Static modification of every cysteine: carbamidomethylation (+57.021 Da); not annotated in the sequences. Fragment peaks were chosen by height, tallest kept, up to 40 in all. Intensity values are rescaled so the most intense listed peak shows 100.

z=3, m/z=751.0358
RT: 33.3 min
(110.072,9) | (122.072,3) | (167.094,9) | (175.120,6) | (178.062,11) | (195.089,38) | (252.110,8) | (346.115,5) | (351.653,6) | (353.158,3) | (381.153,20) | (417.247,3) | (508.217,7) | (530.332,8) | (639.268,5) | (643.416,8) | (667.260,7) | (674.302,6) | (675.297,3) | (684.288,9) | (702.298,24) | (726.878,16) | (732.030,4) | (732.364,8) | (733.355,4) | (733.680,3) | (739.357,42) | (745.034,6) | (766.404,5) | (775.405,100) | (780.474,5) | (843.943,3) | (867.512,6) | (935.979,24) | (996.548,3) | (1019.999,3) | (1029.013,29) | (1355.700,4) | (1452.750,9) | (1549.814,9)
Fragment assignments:
y1 +R	175.120
y3 +LE	417.247
y4 +L	530.332
y5 +I	643.416
y6 +H	780.474
y7 +S	867.512
y8 +E	996.548
y13	1355.700
y14 +P	1452.750
y14^2	726.878
y15 +P	1549.814
y15^2	775.405
y16^2 +H	843.943
y18^2 +PS	935.979
y20^2 +GE	1029.013
y21^3 +H	732.030
b2 +GH	195.089
b3 +G	252.110
b4 +E	381.153
b7 +PSH	702.298
b7^2	351.653
y15-H2O^2	766.404
y20-H2O^2	1019.999
b7-H2O	684.288
a2	167.094
a4	353.158
a7	674.302
precursor-H2O^3	745.034
imm H	110.072
y21^3 M+1	732.364
Candidate: GHGEPSHPPGGSGTESHILLER
Reliability: near certain
PTMs: none
Monoisotopic mass: 2250.0778 Da
Intensity explained: 81%
Source protein: Protein cordon-bleu (COBL, O75128)
Species: Homo sapiens
Precursor neutral mass: 2250.086 Da

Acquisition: Species sampled: Homo sapiens. MS/MS fragmentation: HCD.